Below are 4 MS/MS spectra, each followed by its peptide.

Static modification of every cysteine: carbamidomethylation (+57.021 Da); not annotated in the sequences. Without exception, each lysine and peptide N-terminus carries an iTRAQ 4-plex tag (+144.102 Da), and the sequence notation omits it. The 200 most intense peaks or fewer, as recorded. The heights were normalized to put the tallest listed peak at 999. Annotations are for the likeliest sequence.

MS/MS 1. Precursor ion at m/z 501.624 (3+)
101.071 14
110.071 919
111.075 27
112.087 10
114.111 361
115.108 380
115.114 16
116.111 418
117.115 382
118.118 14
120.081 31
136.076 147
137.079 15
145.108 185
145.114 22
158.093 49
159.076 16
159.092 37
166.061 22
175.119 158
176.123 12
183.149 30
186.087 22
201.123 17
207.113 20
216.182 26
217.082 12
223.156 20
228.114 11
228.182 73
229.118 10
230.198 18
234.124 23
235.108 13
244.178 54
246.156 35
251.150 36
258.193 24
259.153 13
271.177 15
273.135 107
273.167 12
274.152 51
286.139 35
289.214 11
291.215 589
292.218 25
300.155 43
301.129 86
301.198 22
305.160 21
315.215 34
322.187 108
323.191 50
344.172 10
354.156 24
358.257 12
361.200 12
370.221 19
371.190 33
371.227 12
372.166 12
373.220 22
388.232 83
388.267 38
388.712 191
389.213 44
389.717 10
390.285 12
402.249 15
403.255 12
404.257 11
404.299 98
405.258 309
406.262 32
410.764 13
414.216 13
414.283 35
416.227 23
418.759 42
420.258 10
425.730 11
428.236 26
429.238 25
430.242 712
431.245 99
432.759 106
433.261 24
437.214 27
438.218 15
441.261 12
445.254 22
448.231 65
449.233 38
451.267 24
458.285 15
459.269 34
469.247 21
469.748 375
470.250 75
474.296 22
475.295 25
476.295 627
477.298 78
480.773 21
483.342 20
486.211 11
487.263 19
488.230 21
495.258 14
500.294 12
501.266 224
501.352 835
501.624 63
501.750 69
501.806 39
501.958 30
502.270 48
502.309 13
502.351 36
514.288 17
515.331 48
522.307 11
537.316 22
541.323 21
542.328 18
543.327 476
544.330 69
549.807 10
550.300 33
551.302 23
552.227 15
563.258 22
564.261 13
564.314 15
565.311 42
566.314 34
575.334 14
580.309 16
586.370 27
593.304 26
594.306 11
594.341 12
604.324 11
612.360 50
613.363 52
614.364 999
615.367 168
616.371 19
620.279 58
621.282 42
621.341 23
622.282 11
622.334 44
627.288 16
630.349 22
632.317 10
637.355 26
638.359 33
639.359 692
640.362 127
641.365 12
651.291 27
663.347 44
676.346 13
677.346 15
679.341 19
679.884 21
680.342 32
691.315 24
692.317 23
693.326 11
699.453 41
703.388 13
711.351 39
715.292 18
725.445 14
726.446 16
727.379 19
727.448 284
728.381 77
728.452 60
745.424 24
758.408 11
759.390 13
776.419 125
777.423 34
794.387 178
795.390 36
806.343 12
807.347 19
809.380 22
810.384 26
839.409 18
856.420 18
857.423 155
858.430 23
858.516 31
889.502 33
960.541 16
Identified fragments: 291.215 -> y1 +K; 405.258 -> y2 +N; 476.295 -> y3 +A; 639.359 -> y4 +Y; 776.419 -> y5 +H; 388.712 -> y5(2+); 889.502 -> y6 +L; 445.254 -> y6(2+); 960.541 -> y7 +A; 480.773 -> y7(2+); 537.316 -> y8(2+) +I; 630.349 -> y10(2+) +AD; 244.178 -> b1 +V; 315.215 -> b2 +A; 430.242 -> b3 +D; 543.327 -> b4 +I; 614.364 -> b5 +A; 727.448 -> b6 +L; 432.759 -> b7(2+) +H; 514.288 -> b8(2+) +Y; 549.807 -> b9(2+) +A; 388.232 -> y2-NH3; 458.285 -> y3-H2O; 459.269 -> y3-NH3; 622.334 -> y4-NH3; 759.390 -> y5-NH3; 621.341 -> y10-H2O(2+); 216.182 -> a1; 402.249 -> a3; 515.331 -> a4; 586.370 -> a5; 699.453 -> a6; 501.624 -> p(3+); 158.093 -> internal AN-CO; 186.087 -> internal AN; 201.123 -> internal DI-CO; 207.113 -> internal YA-CO; 223.156 -> internal LH-CO; 229.118 -> internal DI; 235.108 -> internal YA; 251.150 -> internal LH; 273.135 -> internal HY-CO; 300.155 -> internal ADI; 301.129 -> internal HY; 322.187 -> internal ALH; 371.190 -> internal ADIA; 372.166 -> internal HYA; 414.216 -> internal LHY; 486.211 -> internal HYAN; 110.071 -> H immonium; 136.076 -> Y immonium; 145.108 -> tag ion; 114.111 -> reporter; 115.108 -> reporter; 115.114 -> reporter; 116.111 -> reporter; 117.115 -> reporter; 111.075 -> H immonium 13C; 118.118 -> reporter 13C; 137.079 -> Y immonium 13C; 292.218 -> y1 13C; 323.191 -> internal ALH 13C; 389.213 -> y5(2+) 13C; 389.717 -> y5(2+) 13C2; 406.262 -> y2 13C; 431.245 -> b3 13C; 433.261 -> b7(2+) 13C; 477.298 -> y3 13C; 501.958 -> p(3+) 13C; 544.330 -> b4 13C; 615.367 -> b5 13C; 616.371 -> b5 13C2; 640.362 -> y4 13C; 641.365 -> y4 13C2; 728.452 -> b6 13C; 777.423 -> y5 13C
Best hit: VADIALHYANK, probability 99%
Mods: only the fixed ones
Backbone bonds with an ion: 10 of 10

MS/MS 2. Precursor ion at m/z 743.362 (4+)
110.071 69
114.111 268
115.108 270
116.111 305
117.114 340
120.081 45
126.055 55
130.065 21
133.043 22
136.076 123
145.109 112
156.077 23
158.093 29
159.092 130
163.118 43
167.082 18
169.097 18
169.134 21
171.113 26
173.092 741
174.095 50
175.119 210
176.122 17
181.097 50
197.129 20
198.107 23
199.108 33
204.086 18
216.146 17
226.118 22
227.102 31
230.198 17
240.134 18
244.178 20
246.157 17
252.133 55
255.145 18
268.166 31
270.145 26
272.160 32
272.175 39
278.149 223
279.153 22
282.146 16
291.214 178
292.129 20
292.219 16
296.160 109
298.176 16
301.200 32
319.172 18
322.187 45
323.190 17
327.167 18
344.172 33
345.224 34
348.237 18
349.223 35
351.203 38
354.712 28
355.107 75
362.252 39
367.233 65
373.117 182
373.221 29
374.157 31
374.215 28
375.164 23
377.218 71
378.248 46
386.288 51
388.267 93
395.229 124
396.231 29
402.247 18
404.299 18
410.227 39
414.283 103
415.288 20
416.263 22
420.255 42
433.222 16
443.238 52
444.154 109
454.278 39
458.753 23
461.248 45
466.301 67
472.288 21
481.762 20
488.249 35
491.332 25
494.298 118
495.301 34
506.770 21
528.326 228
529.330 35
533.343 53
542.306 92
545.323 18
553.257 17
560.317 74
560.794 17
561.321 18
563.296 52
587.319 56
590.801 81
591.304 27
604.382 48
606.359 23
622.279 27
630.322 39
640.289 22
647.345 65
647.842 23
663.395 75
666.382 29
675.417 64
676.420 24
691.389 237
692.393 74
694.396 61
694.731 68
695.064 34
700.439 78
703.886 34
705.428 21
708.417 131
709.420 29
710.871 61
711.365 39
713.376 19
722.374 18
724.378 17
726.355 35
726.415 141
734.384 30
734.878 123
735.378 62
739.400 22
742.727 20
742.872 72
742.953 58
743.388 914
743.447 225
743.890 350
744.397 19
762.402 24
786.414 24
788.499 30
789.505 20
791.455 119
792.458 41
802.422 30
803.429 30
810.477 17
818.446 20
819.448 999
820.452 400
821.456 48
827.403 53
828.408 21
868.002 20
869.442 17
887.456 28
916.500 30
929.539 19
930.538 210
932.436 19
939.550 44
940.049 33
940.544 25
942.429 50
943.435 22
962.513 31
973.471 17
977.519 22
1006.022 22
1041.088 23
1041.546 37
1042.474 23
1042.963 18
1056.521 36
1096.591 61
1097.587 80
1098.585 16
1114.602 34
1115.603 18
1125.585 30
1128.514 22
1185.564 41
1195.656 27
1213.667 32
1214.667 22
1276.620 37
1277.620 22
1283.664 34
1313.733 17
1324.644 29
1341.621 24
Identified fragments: 175.119 -> y1 +R; 272.175 -> y2 +P; 563.296 -> y4 +YQ; 282.146 -> y4(2+); 726.355 -> y5 +Y; 827.403 -> y6 +T; 942.429 -> y7 +D; 1128.514 -> y8 +W; 216.146 -> b1 +A; 374.215 -> b3 +AS; 461.248 -> b4 +S; 560.317 -> b5 +V; 786.414 -> b7 +PE; 887.456 -> b8 +T; 158.093 -> y1-NH3; 255.145 -> y2-NH3; 443.238 -> b4-H2O; 542.306 -> b5-H2O; 869.442 -> b8-H2O; 136.076 -> Y immonium; 159.092 -> W immonium; 145.109 -> tag ion; 114.111 -> reporter; 115.108 -> reporter; 116.111 -> reporter; 117.114 -> reporter; 176.122 -> y1 13C; 561.321 -> b5 13C; 828.408 -> y6 13C; 943.435 -> y7 13C
Best hit: AASSVPETPTAVPAASSSSWDTYYQPR, probability 90%
Mods: only the fixed ones
Backbone bonds with an ion: 13 of 26
Protein match: Phosphatidylserine lipase ABHD16A (Abhd16a, Q9Z1Q2)
Residues: 25-51

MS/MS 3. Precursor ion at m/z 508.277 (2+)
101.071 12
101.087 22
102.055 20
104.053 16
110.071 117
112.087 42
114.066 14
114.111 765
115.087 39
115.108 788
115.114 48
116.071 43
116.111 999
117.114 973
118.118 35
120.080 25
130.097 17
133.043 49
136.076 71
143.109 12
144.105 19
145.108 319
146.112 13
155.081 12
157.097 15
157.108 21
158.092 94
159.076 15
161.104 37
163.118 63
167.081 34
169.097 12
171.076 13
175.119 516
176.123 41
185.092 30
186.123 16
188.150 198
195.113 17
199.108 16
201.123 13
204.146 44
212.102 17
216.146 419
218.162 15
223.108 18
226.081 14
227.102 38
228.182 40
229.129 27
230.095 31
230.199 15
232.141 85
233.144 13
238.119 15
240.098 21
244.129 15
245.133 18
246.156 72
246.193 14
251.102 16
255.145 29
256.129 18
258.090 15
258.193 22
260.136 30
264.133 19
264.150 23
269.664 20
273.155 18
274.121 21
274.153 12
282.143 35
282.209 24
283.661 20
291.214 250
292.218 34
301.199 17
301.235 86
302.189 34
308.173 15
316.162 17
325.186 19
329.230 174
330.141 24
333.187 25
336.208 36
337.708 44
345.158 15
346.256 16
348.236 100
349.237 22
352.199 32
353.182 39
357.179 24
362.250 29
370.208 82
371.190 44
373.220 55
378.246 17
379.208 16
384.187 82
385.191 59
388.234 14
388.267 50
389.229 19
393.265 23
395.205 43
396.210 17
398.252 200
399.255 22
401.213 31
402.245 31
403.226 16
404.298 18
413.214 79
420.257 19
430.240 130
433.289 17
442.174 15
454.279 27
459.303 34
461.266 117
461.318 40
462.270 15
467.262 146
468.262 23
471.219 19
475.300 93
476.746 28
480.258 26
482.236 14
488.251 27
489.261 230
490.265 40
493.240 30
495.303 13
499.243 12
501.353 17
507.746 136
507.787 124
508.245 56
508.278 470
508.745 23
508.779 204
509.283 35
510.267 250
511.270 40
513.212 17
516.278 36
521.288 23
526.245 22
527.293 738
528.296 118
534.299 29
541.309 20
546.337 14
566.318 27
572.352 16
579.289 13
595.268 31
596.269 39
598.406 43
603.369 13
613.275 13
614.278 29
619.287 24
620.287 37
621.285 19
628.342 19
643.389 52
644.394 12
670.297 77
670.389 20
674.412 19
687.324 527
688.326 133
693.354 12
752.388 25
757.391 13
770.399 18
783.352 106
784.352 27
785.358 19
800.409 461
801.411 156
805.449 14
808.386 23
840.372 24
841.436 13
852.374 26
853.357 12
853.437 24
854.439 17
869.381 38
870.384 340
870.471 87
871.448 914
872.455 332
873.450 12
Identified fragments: 175.119 -> y1 +R; 246.156 -> y2 +A; 333.187 -> y3 +S; 430.240 -> y4 +P; 527.293 -> y5 +P; 264.150 -> y5(2+); 687.324 -> y6 +C; 800.409 -> y7 +I; 216.146 -> b1 +A; 329.230 -> b2 +I; 489.261 -> b3 +C; 770.399 -> b6 +PPS; 841.436 -> b7 +A; 157.108 -> y1-H2O; 158.092 -> y1-NH3; 229.129 -> y2-NH3; 316.162 -> y3-NH3; 413.214 -> y4-NH3; 510.267 -> y5-NH3; 255.145 -> y5-H2O(2+); 670.297 -> y6-NH3; 752.388 -> b6-H2O; 188.150 -> a1; 301.235 -> a2; 461.266 -> a3; 508.278 -> p(2+); 157.097 -> internal PS-CO; 159.076 -> internal SA; 167.081 -> internal PS-H2O; 185.092 -> internal PS; 195.113 -> internal PP; 230.095 -> internal CP-CO; 238.119 -> internal PSA-H2O; 256.129 -> internal PSA; 258.090 -> internal CP; 264.133 -> internal PPS-H2O; 274.121 -> internal IC; 282.143 -> internal PPS; 353.182 -> internal PPSA; 442.174 -> internal CPPS; 112.087 -> R-NH3 immonium; 133.043 -> C(cam) immonium; 145.108 -> tag ion; 114.111 -> reporter; 115.108 -> reporter; 115.114 -> reporter; 116.111 -> reporter; 117.114 -> reporter; 118.118 -> reporter 13C; 146.112 -> tag ion 13C; 176.123 -> y1 13C; 462.270 -> a3 13C; 490.265 -> b3 13C; 508.779 -> p(2+) 13C; 509.283 -> p(2+) 13C2; 511.270 -> y5-NH3 13C; 528.296 -> y5 13C; 688.326 -> y6 13C; 801.411 -> y7 13C
Best hit: AICPPSAR, probability 99%
Mods: only the fixed ones
Backbone bonds with an ion: 7 of 7
Protein match: Beta-defensin 2 (Defb2, P82020)
Residues: 47-54

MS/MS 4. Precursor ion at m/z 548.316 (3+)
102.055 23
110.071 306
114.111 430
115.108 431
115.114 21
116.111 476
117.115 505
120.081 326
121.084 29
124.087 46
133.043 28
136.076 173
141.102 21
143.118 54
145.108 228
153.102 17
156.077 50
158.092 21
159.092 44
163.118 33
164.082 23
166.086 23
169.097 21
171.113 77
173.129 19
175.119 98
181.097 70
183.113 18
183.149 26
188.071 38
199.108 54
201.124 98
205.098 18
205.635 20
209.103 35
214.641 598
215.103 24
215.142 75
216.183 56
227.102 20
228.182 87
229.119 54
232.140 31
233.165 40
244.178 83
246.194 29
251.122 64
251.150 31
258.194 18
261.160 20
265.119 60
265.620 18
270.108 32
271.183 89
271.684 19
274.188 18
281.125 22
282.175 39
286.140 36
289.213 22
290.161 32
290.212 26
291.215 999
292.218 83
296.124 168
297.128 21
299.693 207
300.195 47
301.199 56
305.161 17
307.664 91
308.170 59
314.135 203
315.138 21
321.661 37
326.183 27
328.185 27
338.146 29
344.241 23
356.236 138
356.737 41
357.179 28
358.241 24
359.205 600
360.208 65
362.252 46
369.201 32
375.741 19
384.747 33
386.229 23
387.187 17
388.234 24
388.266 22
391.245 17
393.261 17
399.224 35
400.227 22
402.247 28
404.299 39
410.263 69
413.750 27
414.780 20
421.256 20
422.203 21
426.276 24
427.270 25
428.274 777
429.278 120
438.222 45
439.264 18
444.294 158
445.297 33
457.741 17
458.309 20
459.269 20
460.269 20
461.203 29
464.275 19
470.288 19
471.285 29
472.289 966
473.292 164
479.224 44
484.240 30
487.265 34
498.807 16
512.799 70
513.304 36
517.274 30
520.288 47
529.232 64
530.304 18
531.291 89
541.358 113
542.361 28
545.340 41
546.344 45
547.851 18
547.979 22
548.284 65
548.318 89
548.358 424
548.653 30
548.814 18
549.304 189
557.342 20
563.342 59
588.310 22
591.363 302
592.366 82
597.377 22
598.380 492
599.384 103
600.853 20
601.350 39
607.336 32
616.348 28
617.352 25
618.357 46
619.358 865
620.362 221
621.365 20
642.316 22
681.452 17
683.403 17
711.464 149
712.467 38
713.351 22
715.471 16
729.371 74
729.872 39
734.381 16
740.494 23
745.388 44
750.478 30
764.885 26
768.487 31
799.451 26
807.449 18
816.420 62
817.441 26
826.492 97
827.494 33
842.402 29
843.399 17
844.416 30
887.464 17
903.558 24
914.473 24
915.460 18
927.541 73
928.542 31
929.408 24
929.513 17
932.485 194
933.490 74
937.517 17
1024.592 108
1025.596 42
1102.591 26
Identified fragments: 291.215 -> y1 +K; 428.274 -> y2 +H; 214.641 -> y2(2+); 541.358 -> y3 +L; 271.183 -> y3(2+); 598.380 -> y4 +G; 299.693 -> y4(2+); 711.464 -> y5 +I; 356.236 -> y5(2+); 826.492 -> y6 +D; 413.750 -> y6(2+); 927.541 -> y7 +T; 464.275 -> y7(2+); 1024.592 -> y8 +P; 512.799 -> y8(2+); 244.178 -> b1 +V; 359.205 -> b2 +D; 472.289 -> b3 +L; 619.358 -> b4 +F; 932.485 -> b7 +PTD; 1102.591 -> b9 +IG; 274.188 -> y1-NH3; 410.263 -> y2-H2O; 601.350 -> b4-H2O; 799.451 -> b6-H2O; 914.473 -> b7-H2O; 216.183 -> a1; 444.294 -> a3; 591.363 -> a4; 548.318 -> p(3+); 143.118 -> internal IG-CO; 171.113 -> internal IG; 181.097 -> internal PT-H2O; 199.108 -> internal PT; 201.124 -> internal DL-CO; 229.119 -> internal DL; 233.165 -> internal LF-CO; 251.150 -> internal LH; 261.160 -> internal LF; 286.140 -> internal DIG; 296.124 -> internal PTD-H2O; 308.170 -> internal GLH; 314.135 -> internal PTD; 387.187 -> internal TDIG; 399.224 -> internal DIGL; 421.256 -> internal IGLH; 461.203 -> internal FPTD; 484.240 -> internal PTDIG; 110.071 -> H immonium; 120.081 -> F immonium; 145.108 -> tag ion; 114.111 -> reporter; 115.108 -> reporter; 115.114 -> reporter; 116.111 -> reporter; 117.115 -> reporter; 121.084 -> F immonium 13C; 215.142 -> y2(2+) 13C; 271.684 -> y3(2+) 13C; 292.218 -> y1 13C; 297.128 -> internal PTD-H2O 13C; 300.195 -> y4(2+) 13C; 315.138 -> internal PTD 13C; 356.737 -> y5(2+) 13C; 360.208 -> b2 13C; 429.278 -> y2 13C; 445.297 -> a3 13C; 473.292 -> b3 13C; 513.304 -> y8(2+) 13C; 542.361 -> y3 13C; 548.653 -> p(3+) 13C; 592.366 -> a4 13C; 599.384 -> y4 13C; 620.362 -> b4 13C; 621.365 -> b4 13C2; 712.467 -> y5 13C; 827.494 -> y6 13C; 928.542 -> y7 13C; 933.490 -> b7 13C; 1025.596 -> y8 13C
Best hit: VDLFPTDIGLHK, probability 99%
Mods: only the fixed ones
Backbone bonds with an ion: 11 of 11
Protein match: Protein-glutamine gamma-glutamyltransferase 2 (Tgm2, P21981)
Residues: 651-662

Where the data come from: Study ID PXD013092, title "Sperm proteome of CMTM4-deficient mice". Sample organism: Mus musculus. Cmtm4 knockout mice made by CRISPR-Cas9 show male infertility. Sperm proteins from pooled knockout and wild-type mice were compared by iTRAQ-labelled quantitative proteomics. Conditions of this sample: material: sperm; itraq mix: Cmtm4 knockout and wild type. enzyme=trypsin. Recorded on Q Exactive.